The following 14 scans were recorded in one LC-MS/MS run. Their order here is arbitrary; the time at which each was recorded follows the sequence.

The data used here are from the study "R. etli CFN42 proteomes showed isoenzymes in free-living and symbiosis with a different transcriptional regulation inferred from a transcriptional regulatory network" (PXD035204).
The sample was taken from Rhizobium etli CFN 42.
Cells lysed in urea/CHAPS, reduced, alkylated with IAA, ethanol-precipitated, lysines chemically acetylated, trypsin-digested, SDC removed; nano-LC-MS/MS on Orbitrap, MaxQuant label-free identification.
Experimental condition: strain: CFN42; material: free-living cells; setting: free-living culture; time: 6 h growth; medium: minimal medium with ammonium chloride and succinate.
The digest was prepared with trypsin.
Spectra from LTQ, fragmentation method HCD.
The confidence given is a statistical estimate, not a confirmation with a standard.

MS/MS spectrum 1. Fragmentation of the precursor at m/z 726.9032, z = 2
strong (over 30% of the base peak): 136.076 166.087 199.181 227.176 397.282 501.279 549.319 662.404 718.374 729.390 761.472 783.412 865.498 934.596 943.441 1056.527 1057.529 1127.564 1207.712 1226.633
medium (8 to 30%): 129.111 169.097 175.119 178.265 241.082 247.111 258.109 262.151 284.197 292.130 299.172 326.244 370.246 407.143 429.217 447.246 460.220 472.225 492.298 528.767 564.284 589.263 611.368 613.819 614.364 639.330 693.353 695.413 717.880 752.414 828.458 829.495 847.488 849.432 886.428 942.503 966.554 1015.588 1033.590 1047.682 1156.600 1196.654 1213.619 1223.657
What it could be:
1. IIVAIC[+57.0215]GDVLHSR: confident, 99%
Fragment annotation: y1+ (175.119); y2+ (262.151); y5+ (611.368); y7+ (783.412); y8+ (943.441); y8++ (472.225); y9+ (1056.527); y9++ (528.767); y10+ (1127.564); y10++ (564.284); y11+ (1226.633); y11++ (613.819); b2+ (227.176); b3+ (326.244); b4+ (397.282); a2+ (199.181); int IVA (284.197)
Further peaks fit a co-eluting peptide: AGIGVDNVDIPAASR [z=2] - b4+ (299.172); y5+ (501.279); y6+ (614.364); y7+ (729.390); y8+ (828.458); y9+ (942.503); y10+ (1057.529); y11+ (1156.600); y12+ (1213.619)
RT: 109.6 min

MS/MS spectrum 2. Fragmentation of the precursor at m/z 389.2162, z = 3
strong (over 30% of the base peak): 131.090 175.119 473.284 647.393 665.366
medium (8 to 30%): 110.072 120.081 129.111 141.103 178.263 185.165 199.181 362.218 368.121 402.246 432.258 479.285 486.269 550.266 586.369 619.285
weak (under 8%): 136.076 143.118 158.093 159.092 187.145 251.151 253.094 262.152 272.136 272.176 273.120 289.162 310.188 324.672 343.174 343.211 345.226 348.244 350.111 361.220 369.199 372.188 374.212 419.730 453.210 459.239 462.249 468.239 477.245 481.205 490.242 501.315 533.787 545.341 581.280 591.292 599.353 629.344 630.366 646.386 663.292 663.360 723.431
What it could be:
1. VLDDHLAINR: confident, 99%
Fragment annotation: y1+ (175.119); y2+ (289.162); y3+ (402.246); y4+ (473.284); y5+ (586.369); y6+ (723.431); y6++ (362.218); y7++ (419.730); y8++ (477.245); y9++ (533.787); y1-NH3+ (158.093); y2-NH3+ (272.136); y8-H2O++ (468.239); a2+ (185.165); int DDH (368.121); int LDDH (481.205); immonium H (110.072)
RT: 68.3 min

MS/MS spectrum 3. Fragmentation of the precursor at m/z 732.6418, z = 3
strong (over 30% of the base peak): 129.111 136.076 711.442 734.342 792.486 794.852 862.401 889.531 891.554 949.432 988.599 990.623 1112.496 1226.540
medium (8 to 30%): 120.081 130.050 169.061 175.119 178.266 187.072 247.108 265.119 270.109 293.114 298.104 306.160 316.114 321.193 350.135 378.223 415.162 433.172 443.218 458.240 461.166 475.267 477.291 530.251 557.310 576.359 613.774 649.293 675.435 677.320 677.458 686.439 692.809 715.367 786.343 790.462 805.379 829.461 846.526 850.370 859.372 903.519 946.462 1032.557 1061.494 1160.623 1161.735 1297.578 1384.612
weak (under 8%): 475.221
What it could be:
1. EGEYEGFSANYSGAGFSHMR: confident, 99%
Fragment annotation: y1+ (175.119); y2+ (306.160); y3+ (443.218); y4+ (530.251); y5+ (677.320); y6+ (734.342); y7+ (805.379); y8+ (862.401); y9+ (949.432); y9++ (475.221); y10+ (1112.496); y11+ (1226.540); y11++ (613.774); y12+ (1297.578); y12++ (649.293); y13+ (1384.612); y13++ (692.809); y15++ (794.852); y16++ (859.372); b2+ (187.072); b3+ (316.114); y15-NH3++ (786.343); y16-H2O++ (850.370); b2-H2O+ (169.061); b3-H2O+ (298.104); b4-H2O+ (461.166); int EY-CO (265.119); int EY (293.114); int GEY (350.135); immonium F (120.081); immonium Y (136.076)
RT: 107.8 min

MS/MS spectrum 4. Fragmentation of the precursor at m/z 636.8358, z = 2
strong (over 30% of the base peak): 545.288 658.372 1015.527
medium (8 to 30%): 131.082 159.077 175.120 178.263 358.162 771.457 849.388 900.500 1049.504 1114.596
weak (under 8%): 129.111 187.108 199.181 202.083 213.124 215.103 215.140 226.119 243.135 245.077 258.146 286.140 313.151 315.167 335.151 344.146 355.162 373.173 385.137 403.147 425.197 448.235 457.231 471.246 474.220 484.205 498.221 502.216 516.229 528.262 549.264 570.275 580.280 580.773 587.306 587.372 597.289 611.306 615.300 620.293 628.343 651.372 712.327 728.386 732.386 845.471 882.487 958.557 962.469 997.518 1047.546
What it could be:
1. SAVDELLPLC[+57.0215]R: confident, 99%
Fragment annotation: y1+ (175.120); y2+ (335.151); y3+ (448.235); y4+ (545.288); y5+ (658.372); y6+ (771.457); y7+ (900.500); y8+ (1015.527); y9+ (1114.596); b2+ (159.077); b3+ (258.146); b4+ (373.173); b5+ (502.216); b6+ (615.300); b7+ (728.386); y4-NH3+ (528.262); y7-H2O+ (882.487); y8-H2O+ (997.518); b4-H2O+ (355.162); b5-H2O+ (484.205); b6-H2O+ (597.289); a2+ (131.082); a5+ (474.220); a6+ (587.306); int VD-CO (187.108); int VD (215.103); int EL-CO (215.140); int EL (243.135); int DE (245.077); int AVD (286.140); int VDE (344.146); int DEL (358.162); int VDEL (457.231); int DELL (471.246)
RT: 137.4 min

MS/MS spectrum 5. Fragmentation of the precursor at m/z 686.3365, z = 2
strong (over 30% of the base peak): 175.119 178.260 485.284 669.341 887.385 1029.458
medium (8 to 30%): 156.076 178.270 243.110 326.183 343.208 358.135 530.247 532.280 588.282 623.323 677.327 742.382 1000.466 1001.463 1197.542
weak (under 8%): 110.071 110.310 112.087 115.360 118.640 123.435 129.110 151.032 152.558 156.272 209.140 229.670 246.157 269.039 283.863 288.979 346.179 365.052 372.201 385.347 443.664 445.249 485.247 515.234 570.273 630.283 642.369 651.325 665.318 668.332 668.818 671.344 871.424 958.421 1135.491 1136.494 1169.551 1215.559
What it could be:
1. GASREEAADAAPAR: confident, 99%
Fragment annotation: y1+ (175.119); y2+ (246.157); y3+ (343.208); y5+ (485.284); y7+ (671.344); y8+ (742.382); y9+ (871.424); y10+ (1000.466); b4+ (372.201); b6+ (630.283); b9+ (887.385); b10+ (958.421); b11+ (1029.458); b11++ (515.234); b13+ (1197.542); y3-NH3+ (326.183); y11-NH3++ (570.273); a11+ (1001.463); a13+ (1169.551); precursor-H2O++ (677.327); immonium R-NH3 (112.087)
RT: 28.3 min

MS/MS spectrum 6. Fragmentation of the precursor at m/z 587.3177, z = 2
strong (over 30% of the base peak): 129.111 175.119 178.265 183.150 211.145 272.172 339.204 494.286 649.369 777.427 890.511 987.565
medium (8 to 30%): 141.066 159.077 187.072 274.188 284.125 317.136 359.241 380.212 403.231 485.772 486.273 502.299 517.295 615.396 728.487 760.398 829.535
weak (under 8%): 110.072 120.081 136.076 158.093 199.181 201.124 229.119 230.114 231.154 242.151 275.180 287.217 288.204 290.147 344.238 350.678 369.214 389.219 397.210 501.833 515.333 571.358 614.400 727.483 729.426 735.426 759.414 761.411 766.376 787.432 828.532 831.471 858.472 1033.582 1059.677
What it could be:
1. GEPLQFVIDR: confident, 99%
Fragment annotation: y1+ (175.119); y2+ (290.147); y3+ (403.231); y4+ (502.299); y5+ (649.369); y6+ (777.427); y6++ (389.219); y7+ (890.511); y8+ (987.565); y8++ (494.286); b2+ (187.072); b3+ (284.125); b4+ (397.210); y1-NH3+ (158.093); y6-H2O+ (759.414); y6-NH3+ (760.398); y6-H2O++ (380.212); y8-NH3++ (485.772); a2+ (159.077); a4+ (369.214); int PL-CO (183.150); int ID-CO (201.124); int PL (211.145); int ID (229.119); int LQ (242.151); int PLQ (339.204); int PLQF (486.273); immonium F (120.081)
RT: 124.4 min

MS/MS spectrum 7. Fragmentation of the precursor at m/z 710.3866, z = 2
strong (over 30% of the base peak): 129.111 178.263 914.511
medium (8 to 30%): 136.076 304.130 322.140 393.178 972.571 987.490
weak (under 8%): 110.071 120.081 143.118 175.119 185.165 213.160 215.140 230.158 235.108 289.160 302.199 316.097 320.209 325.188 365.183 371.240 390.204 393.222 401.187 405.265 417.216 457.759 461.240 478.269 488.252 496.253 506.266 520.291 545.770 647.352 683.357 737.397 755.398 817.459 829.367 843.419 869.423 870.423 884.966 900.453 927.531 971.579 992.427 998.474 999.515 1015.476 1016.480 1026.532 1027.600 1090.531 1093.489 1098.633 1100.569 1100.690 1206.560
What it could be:
1. ASYALPGIFEPVR: confident, 99%
Fragment annotation: y1+ (175.119); y3+ (371.240); y5+ (647.352); y7+ (817.459); y8+ (914.511); y8++ (457.759); y9+ (1027.600); y10+ (1098.633); b3+ (322.140); b4+ (393.178); b5+ (506.266); b3-H2O+ (304.130); b5-H2O+ (488.252); a4+ (365.183); a5+ (478.269); int YA (235.108); int IFE (390.204); immonium F (120.081); immonium Y (136.076)
RT: 150.3 min

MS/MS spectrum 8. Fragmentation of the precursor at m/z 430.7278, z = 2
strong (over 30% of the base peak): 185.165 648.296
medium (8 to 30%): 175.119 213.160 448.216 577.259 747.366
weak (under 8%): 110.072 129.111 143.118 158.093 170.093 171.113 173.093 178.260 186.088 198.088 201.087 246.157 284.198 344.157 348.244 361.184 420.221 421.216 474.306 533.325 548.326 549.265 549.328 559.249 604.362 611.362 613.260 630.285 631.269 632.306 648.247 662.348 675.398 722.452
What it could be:
1. IVAESGER: confident, 99%
Fragment annotation: y1+ (175.119); y3+ (361.184); y4+ (448.216); y5+ (577.259); y6+ (648.296); y7+ (747.366); b2+ (213.160); b3+ (284.198); y1-NH3+ (158.093); y3-NH3+ (344.157); y5-H2O+ (559.249); y6-H2O+ (630.285); y6-NH3+ (631.269); a2+ (185.165); int VA-CO (143.118); int VA (171.113); int AE-CO (173.093); int AE (201.087)
RT: 28.6 min

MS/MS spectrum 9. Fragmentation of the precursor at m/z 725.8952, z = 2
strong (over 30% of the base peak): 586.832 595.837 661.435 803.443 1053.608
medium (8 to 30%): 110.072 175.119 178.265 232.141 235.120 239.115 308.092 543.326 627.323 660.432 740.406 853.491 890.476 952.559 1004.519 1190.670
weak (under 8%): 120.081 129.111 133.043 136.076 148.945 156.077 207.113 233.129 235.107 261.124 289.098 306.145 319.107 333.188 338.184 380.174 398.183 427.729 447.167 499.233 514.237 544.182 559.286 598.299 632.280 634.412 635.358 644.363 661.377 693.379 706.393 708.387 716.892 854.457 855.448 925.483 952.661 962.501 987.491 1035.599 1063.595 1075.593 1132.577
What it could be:
1. YPHTVIIISHDR: confident, 99%
Fragment annotation: y1+ (175.119); y4+ (514.237); y5+ (627.323); y6+ (740.406); y7+ (853.491); y8+ (952.559); y9+ (1053.608); y10+ (1190.670); y10++ (595.837); y11++ (644.363); b2+ (261.124); b3+ (398.183); b4+ (499.233); b5+ (598.299); y9-H2O+ (1035.599); y10-H2O++ (586.832); y11-H2O++ (635.358); b3-H2O+ (380.174); b6-H2O+ (693.379); a2+ (233.129); precursor-H2O++ (716.892); int PH (235.120); int HT (239.115); int HTV (338.184); immonium H (110.072); immonium Y (136.076)
RT: 63.6 min

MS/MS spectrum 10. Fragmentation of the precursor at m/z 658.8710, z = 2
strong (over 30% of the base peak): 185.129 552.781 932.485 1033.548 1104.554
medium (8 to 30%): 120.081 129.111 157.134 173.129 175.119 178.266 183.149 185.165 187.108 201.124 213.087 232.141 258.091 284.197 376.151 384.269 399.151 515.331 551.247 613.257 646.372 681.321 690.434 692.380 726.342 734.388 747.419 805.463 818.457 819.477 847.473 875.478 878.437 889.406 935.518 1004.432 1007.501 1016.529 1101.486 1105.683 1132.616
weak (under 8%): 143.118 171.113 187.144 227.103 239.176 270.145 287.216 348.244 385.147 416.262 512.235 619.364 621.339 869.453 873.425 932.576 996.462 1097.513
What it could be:
1. LAVTGGATMVQLR: confident, 99%
Fragment annotation: y1+ (175.119); y3+ (416.262); y4+ (515.331); y5+ (646.372); y6+ (747.419); y7+ (818.457); y8+ (875.478); y10+ (1033.548); y11+ (1132.616); b2+ (185.129); b3+ (284.197); y10-NH3+ (1016.529); a2+ (157.134)
RT: 108.9 min

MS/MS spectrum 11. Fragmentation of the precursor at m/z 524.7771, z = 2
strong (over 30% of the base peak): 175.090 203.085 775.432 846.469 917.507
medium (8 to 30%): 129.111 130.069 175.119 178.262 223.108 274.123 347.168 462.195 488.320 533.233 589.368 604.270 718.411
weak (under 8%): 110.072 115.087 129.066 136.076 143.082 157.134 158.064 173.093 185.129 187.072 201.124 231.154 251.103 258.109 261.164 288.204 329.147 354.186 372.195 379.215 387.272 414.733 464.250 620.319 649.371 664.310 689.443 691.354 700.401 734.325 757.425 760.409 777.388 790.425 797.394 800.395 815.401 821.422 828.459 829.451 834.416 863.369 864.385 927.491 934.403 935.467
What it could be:
1. MAAGETTVIR: confident, 99%
Fragment annotation: y1+ (175.119); y2+ (288.204); y3+ (387.272); y4+ (488.320); y5+ (589.368); y6+ (718.411); y7+ (775.432); y8+ (846.469); y9+ (917.507); b2+ (203.085); b3+ (274.123); y6-H2O+ (700.401); y7-H2O+ (757.425); y7-H2O++ (379.215); y8-H2O+ (828.459); y8-NH3+ (829.451); y8-H2O++ (414.733); a2+ (175.090); int AA-CO (115.087); int AG (129.066); int AA (143.082); int GE (187.072); int TV (201.124); int AGE (258.109); int AAGE (329.147)
RT: 54.8 min

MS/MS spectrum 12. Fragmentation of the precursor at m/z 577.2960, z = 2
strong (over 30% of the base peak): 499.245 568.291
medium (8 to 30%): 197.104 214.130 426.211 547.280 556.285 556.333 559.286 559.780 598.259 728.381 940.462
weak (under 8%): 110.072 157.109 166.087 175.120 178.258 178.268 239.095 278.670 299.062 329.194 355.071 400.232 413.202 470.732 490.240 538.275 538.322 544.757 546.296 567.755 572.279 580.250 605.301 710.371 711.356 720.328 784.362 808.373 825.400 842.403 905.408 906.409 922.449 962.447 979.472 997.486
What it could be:
1. GRPDGDARPGR: confident, 98%
Fragment annotation: y1+ (175.120); y3+ (329.194); y5+ (556.333); y5++ (278.670); y7+ (728.381); y9+ (940.462); y9++ (470.732); b2+ (214.130); b4+ (426.211); b6+ (598.259); b8+ (825.400); b8++ (413.202); b9+ (922.449); b10+ (979.472); b10++ (490.240); y1-H2O+ (157.109); y7-H2O+ (710.371); y7-NH3+ (711.356); b2-NH3+ (197.104); b6-H2O+ (580.250); b8-NH3+ (808.373); b10-NH3+ (962.447); precursor-H2O++ (568.291)
RT: 26.4 min

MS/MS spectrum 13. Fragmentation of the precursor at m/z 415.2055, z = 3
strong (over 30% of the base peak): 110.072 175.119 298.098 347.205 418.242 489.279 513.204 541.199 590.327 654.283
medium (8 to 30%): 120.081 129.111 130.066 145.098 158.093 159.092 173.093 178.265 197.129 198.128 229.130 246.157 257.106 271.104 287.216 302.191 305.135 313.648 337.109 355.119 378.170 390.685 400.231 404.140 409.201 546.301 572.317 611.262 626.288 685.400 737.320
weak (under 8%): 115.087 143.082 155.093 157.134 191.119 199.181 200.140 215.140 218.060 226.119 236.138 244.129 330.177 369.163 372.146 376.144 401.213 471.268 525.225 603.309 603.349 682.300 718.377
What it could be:
1. HC[+57.0215]GWLTAATAR: confident, 99%
Fragment annotation: y1+ (175.119); y2+ (246.157); y3+ (347.205); y4+ (418.242); y5+ (489.279); y6+ (590.327); b2+ (298.098); b3+ (355.119); b4+ (541.199); b4++ (271.104); b5+ (654.283); b6++ (378.170); y1-NH3+ (158.093); y2-NH3+ (229.130); y3-NH3+ (330.177); y4-H2O+ (400.231); y4-NH3+ (401.213); y5-H2O+ (471.268); y5-H2O++ (236.138); y6-H2O+ (572.317); y7-H2O+ (685.400); b3-H2O+ (337.109); b6-H2O+ (737.320); b6-H2O++ (369.163); a4+ (513.204); a5+ (626.288); precursor-H2O+++ (409.201); int AA-CO (115.087); int AA (143.082); int TA-CO (145.098); int TA (173.093); int LT-H2O (197.129); int LT (215.140); int C[+57.0215]G (218.060); int TAA-H2O (226.119); int TAA (244.129); int C[+57.0215]GW (404.140); immonium H (110.072); immonium W (159.092)
RT: 64.5 min

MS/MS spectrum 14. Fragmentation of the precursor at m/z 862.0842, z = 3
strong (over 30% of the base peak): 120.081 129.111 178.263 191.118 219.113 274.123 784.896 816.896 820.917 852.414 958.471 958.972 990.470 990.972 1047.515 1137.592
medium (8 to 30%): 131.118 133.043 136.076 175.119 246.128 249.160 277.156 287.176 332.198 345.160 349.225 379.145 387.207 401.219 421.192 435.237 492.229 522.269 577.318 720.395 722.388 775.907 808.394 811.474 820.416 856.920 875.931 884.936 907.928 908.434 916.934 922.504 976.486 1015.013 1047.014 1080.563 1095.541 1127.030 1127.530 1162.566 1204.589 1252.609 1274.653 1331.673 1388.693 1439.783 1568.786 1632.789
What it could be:
1. FALC[+57.0215]LFEAPM[+15.9949]GGHGGTSLTVSPYR: confident, 99%
Fragment annotation: y1+ (175.119); y3+ (435.237); y4+ (522.269); y6+ (722.388); y8+ (922.504); y10+ (1080.563); y11+ (1137.592); y12+ (1274.653); y13+ (1331.673); y14+ (1388.693); y16+ (1632.789); y16++ (816.896); y17++ (852.414); y18++ (916.934); y19++ (990.470); y20++ (1047.014); y21++ (1127.030); b2+ (219.113); b3+ (332.198); b4+ (492.229); y16-CH4SO+ (1568.786); y16-CH4SO++ (784.896); y17-CH4SO++ (820.416); y18-CH4SO++ (884.936); y18-H2O++ (907.928); y19-CH4SO++ (958.471); y20-CH4SO++ (1015.013); a2+ (191.118); int LC[+57.0215]-CO (246.128); int LC[+57.0215] (274.123); int ALC[+57.0215] (345.160); int LC[+57.0215]L (387.207); int C[+57.0215]LF (421.192); immonium F (120.081); immonium C(cam) (133.043); immonium Y (136.076); y17-CH4SO++ M+1 (820.917); y18-H2O++ M+1 (908.434); y19-CH4SO++ M+1 (958.972); y19++ M+1 (990.972); y20++ M+1 (1047.515); y21++ M+1 (1127.530)
RT: 152.3 min